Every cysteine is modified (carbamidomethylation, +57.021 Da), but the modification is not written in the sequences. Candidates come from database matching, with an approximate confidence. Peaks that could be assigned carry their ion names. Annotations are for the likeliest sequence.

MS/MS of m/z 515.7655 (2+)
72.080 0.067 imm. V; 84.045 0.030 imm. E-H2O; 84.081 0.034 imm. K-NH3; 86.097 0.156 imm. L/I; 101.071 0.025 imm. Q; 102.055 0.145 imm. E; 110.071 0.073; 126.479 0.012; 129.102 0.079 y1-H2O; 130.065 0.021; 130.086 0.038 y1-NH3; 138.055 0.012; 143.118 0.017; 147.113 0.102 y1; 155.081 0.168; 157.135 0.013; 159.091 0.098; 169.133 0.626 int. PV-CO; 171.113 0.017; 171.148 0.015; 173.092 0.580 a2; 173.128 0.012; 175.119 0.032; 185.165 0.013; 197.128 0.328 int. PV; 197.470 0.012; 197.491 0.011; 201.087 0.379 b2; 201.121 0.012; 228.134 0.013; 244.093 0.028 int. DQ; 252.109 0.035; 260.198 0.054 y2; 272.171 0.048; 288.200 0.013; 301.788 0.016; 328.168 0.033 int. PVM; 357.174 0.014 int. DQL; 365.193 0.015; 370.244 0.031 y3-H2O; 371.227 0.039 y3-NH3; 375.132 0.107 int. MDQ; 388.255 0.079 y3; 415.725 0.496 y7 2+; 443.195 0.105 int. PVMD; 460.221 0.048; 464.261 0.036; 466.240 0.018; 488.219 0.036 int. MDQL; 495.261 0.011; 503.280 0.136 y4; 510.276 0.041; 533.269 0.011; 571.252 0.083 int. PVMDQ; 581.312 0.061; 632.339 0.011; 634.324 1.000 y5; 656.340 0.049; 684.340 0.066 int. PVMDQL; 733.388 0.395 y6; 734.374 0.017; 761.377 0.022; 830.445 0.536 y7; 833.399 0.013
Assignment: AEPVMDQLK
Estimated probability: 0.99
Formula: C44H75N11O15S | Calculated monoisotopic mass: 1029.5165 Da | Precursor error: -0.0 ppm | From protein: D-serine dehydratase-like domain-containing protein (SMACR_05804, A0A8S8ZMR6) | Order not shown by the fragments: A1-E2

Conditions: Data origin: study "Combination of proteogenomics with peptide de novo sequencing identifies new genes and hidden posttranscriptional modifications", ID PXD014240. The sample under study is from Sordaria macrospora. Sample details: strain: R19027 (wild type); genotype: wild type; genome: PRJNA391581; material: mycelium; time: 7 days; medium: BMM liquid medium; method: trypsin digestion, pH 8. The enzyme used for digestion was trypsin.